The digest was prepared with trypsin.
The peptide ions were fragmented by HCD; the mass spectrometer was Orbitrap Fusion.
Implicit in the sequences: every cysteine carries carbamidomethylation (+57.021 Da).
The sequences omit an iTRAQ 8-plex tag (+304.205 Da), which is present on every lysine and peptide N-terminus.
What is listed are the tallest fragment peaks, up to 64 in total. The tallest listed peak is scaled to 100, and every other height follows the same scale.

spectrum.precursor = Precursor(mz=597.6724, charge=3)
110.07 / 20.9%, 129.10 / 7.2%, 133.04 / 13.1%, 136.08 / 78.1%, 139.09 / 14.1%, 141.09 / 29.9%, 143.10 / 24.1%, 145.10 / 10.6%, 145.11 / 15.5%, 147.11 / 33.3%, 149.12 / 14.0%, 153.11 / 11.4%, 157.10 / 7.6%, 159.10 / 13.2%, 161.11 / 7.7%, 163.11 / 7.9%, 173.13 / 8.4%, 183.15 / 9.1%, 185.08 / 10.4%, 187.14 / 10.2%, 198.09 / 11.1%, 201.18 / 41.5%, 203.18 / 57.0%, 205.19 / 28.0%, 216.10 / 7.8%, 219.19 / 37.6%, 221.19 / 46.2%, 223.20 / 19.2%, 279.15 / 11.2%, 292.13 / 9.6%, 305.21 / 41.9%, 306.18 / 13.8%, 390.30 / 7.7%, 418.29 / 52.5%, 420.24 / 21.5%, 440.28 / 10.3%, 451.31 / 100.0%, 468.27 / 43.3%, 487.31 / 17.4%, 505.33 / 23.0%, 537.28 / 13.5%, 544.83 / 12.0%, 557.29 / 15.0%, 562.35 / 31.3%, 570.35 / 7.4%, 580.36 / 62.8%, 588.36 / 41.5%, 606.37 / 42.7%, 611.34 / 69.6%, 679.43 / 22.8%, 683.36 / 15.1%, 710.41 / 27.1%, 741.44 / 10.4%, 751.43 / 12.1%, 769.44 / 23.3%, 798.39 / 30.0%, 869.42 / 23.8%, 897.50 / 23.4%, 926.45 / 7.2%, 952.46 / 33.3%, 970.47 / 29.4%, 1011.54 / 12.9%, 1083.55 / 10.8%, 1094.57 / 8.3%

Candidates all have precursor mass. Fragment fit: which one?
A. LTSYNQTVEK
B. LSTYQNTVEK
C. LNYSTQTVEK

Final answer: B, LSTYQNTVEK.

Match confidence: 99%
Assignments: imm Y 136.08; a1 390.30; b1 418.29; y1 451.31; b2-H2O 487.31; b2 505.33; y2-H2O 562.35; y2 580.36; b3-H2O 588.36; b3 606.37; y3 679.43; a4 741.44; b4-H2O 751.43; b4 769.44; b5 897.50; b6 1011.54; b7-H2O 1094.57